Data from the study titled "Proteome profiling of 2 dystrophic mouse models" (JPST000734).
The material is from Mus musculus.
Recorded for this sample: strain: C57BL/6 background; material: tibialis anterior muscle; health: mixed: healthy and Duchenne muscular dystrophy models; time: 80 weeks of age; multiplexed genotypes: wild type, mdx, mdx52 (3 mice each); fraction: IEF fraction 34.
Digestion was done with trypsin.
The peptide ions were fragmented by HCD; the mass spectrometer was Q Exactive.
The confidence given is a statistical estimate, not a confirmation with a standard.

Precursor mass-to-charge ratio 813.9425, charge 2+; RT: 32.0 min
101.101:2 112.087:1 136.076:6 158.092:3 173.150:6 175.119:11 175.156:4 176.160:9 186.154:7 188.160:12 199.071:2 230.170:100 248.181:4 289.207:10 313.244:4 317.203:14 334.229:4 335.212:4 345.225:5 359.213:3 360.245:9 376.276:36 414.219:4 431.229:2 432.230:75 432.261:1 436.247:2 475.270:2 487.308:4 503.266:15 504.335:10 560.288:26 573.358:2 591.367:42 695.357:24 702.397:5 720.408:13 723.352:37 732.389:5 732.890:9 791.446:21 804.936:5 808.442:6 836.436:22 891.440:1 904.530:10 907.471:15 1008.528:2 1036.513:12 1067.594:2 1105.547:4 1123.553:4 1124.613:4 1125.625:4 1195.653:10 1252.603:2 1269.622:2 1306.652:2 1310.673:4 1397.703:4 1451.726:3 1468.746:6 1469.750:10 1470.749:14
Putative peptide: (tmt)-SDAGYLAESQK(tmt)
Confidence: 99%
Calculated mass: 1625.8666 Da; Share of listed intensity explained: 78%; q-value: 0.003; Source protein: Trifunctional enzyme subunit alpha, mitochondrial (Hadha, Q8BMS1); Location: 316-326; Neutral mass: 1625.870 Da; Stretches of unproven order: none
Explained peaks:
136.076 → immonium Y
230.170 → whole tag
289.207 → a1
317.203 → b1
376.276 → y1
414.219 → b2-H2O
432.230 → b2
475.270 → a3
487.308 → y2-NH3
503.266 → b3
504.335 → y2
560.288 → b4
573.358 → y3-H2O
591.367 → y3
695.357 → a5
702.397 → y4-H2O
720.408 → y4
723.352 → b5
791.446 → y5
804.936 → precursor-H2O^2
808.442 → a6
836.436 → b6
904.530 → y6
907.471 → b7
1036.513 → b8
1067.594 → y7
1105.547 → b9-H2O
1123.553 → b9
1124.613 → y8
1125.625 → y8 iso1
1195.653 → y9
1310.673 → y10